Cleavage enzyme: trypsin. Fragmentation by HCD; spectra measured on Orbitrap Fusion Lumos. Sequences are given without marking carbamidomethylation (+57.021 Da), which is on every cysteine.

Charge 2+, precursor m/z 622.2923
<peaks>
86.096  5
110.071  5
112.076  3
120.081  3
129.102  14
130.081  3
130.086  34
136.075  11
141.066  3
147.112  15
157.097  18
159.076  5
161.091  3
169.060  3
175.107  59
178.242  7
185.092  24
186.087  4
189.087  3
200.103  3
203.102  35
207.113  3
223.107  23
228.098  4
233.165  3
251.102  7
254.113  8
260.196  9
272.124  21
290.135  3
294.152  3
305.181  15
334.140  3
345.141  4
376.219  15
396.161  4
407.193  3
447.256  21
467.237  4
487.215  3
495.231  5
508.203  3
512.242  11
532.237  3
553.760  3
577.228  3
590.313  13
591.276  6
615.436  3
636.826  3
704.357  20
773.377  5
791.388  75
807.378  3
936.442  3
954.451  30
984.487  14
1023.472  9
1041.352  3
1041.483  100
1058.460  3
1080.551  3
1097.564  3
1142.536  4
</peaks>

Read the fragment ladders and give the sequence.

Given a precursor m/z of 622.2923 and a charge of 2+, the neutral mass equals 1242.570 Da.

y ladder from the C-terminus, baseline water + proton = 19.018:
y1 147.112: +128.094 = K
y3 305.181: +158.069 = perhaps A + S, or G + T (order unknown)
y4 376.219: +71.038 = A
y5 447.256: +71.037 = A
y6 590.313: +143.057 = E(+14.02)
y7 704.357: +114.044 = N
y8 791.388: +87.031 = S
y9 954.451: +163.063 = Y
y10 1041.483: +87.032 = S
y11 1142.536: +101.053 = T
What remains between the final y ion and the whole peptide (MH+)? 101.04 = T

The b ladder begins at 1.007 (a proton) and is read from the N-terminus:
b2 203.102: +202.095 = perhaps A + M, or T + T (order unknown)
b3 290.135: +87.033 = S

These singly charged ions give only part of the sequence: TTSYSNE(+14.02)AA<158.069>K.

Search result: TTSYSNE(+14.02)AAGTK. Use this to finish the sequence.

- GT: calculated 158.069, observed 158.069
The peptide's calculated mass is 1242.573 Da.

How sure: 90%
Explained peaks:
147.112  y_1+
305.181  y_3+
376.219  y_4+
447.256  y_5+
590.313  y_6+
704.357  y_7+
791.388  y_8+
954.451  y_9+
1041.483  y_10+
1142.536  y_11+
203.102  b_2+
290.135  b_3+
129.102  y_1-H2O+
130.086  y_1-NH3+
773.377  y_8-H2O+
936.442  y_9-H2O+
1023.472  y_10-H2O+
512.242  y_10-H2O++
185.092  b_2-H2O+
272.124  b_3-H2O+
175.107  a_2+
141.066  int(GT-H2O)
159.076  int(GT)
161.091  int(TS-CO)
189.087  int(TS)
200.103  int(AAG)
223.107  int(SY-CO)
251.102  int(SY)
345.141  int(SNE(+14.02))
508.203  int(YSNE(+14.02))
136.075  imm Y